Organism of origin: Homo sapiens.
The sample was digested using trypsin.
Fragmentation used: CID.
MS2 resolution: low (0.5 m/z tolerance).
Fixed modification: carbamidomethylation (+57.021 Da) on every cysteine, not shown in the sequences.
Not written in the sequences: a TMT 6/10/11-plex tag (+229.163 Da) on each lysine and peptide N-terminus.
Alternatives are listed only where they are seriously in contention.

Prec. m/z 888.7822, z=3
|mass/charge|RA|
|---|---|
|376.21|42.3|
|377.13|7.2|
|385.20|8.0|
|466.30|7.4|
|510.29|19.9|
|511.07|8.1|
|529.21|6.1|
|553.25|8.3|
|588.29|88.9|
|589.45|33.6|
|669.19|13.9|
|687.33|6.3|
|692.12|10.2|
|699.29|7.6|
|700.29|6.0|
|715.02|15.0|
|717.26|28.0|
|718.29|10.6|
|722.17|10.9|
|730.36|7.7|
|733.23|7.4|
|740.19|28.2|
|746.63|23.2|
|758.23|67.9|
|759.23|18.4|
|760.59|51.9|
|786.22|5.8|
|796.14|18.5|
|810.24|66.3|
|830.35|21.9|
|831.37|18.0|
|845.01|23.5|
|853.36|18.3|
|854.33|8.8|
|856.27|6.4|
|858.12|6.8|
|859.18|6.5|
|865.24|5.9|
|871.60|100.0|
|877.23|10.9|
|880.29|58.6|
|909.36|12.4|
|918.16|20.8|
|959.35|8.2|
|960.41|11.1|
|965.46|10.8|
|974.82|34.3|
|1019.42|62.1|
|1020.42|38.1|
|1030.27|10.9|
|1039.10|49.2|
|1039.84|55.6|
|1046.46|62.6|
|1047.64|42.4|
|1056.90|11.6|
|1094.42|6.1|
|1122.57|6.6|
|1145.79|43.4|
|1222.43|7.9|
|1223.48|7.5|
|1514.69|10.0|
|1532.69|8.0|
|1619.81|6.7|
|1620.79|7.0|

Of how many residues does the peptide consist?
20 residues.

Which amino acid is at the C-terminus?
Lysine, symbol K.

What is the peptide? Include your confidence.
VHSPSGAVEECHVSELEPDK
Reliability: 0.99

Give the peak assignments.
588.29	y3
810.24	b13++
1046.46	y7
760.59	b12++
1039.10	b17++
1047.64	y7 iso1
376.21	y1
974.82	b16++
589.45	y3 iso1
717.26	y4
830.35	y5
918.16	b15++
853.36	b14++
909.36	b15-H2O++ or b15-NH3++
1056.90	y17++
722.17	y10++
965.46	b16-H2O++
718.29	y4 iso1
692.12	b11++
553.25	b3
959.35	y6
1222.43	b10
699.29	y4-H2O
1223.48	b10 iso1
466.30	b2
377.13	y1 iso1
786.22	y11++

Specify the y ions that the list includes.
y1, y3, y4, y5, y6, y7, y10, y11 and y17.

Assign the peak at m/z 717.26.
Peak m/z 717.26 -> y4: the last 4 residues (EPDK), charge 1+.